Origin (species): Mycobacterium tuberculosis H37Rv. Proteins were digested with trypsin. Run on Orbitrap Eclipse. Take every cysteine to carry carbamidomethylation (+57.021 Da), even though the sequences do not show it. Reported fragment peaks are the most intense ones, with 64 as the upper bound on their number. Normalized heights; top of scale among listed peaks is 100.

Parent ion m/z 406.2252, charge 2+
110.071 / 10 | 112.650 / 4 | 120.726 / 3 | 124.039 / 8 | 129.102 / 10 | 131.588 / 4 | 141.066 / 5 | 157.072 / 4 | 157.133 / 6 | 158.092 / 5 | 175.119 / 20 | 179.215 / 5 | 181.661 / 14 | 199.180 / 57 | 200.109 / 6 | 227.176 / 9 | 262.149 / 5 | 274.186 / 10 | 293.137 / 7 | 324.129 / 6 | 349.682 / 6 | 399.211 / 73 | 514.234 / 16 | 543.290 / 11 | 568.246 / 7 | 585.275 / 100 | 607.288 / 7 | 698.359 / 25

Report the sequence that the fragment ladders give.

Given a precursor m/z of 406.2252 and a charge of 2+, the neutral mass equals 810.436 Da.

y series, reading in from the C-terminus, initial value water plus a proton (19.018):
y1 175.119: +156.101 = R
y2 262.149: +87.030 = S
y3 399.211: +137.062 = H
y4 514.234: +115.023 = D
y5 585.275: +71.041 = A
y6 698.359: +113.084 = L/I
Step from the last y ion to MH+: 113.08 = L/I

IIADHSR, calculated mass 810.435 Da, is the peptide that was matched. Caveat: nothing in these steps tells L from I.

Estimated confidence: 99%
Peak annotations: 110.071 is imm(H), 158.092 is y1-NH3, 175.119 is y1, 199.180 is a2, 227.176 is b2, 262.149 is y2, 293.137 is y5 2+, 324.129 is int. ADH, 349.682 is y6 2+, 399.211 is y3, 514.234 is y4, 568.246 is y5-NH3, 585.275 is y5, 698.359 is y6